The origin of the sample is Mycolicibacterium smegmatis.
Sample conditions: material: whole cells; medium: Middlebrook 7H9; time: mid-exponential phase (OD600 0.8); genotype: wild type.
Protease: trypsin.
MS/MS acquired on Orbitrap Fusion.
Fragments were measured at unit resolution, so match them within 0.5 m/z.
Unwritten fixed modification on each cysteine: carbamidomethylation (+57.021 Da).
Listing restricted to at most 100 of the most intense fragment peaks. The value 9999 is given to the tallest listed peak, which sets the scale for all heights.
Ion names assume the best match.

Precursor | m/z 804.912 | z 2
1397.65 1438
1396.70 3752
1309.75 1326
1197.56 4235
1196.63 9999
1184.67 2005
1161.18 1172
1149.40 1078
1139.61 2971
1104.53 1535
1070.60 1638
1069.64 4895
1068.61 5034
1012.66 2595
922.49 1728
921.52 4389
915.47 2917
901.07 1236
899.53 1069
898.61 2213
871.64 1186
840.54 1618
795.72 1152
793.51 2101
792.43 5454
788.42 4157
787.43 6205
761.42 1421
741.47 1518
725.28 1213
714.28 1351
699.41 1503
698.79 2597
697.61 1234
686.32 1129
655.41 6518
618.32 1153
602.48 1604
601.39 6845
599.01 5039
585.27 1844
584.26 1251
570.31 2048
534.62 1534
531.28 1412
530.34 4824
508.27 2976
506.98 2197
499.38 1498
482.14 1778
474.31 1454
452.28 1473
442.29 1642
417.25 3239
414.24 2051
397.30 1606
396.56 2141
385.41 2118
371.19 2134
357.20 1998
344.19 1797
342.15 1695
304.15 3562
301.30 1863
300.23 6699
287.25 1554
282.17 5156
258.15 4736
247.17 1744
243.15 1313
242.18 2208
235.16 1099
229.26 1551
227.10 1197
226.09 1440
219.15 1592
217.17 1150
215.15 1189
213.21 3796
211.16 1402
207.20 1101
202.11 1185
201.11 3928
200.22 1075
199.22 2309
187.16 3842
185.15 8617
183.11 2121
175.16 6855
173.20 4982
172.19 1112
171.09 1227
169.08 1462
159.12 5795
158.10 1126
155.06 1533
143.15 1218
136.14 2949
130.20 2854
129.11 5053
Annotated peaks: {"158.10": "y1-NH3", "175.16": "y1", "185.15": "a2", "213.21": "b2", "282.17": "b3-H2O", "300.23": "b3", "304.15": "y2", "385.41": "a4", "442.29": "a5", "452.28": "b5-H2O or y7-H2O++", "508.27": "y4", "570.31": "y9++", "599.01": "y10++", "655.41": "y5", "792.43": "y6", "793.51": "y6 M+1", "921.52": "y7", "922.49": "y7 M+1", "1068.61": "y8", "1139.61": "y9", "1196.63": "y10", "1197.56": "y10 M+1", "1309.75": "y11", "1396.70": "y12", "1397.65": "y12 M+1"}
Possible identities: {"IVSIGAFEHFGFER": "firm"}
Mods: none; Formula: C76H109N19O20; Calculated monoisotopic mass: 1607.8096 Da; Intensity explained: 38%; Bonds covered: 11 of 13; Source protein: Cyclopropane-fatty-acyl-phospholipid synthase 1 (MSMEG_1350, A0QS49); Protein positions: 132-145; Protein's organism: Mycolicibacterium smegmatis; Residues the ladder does not order: I1-V2, G11-F12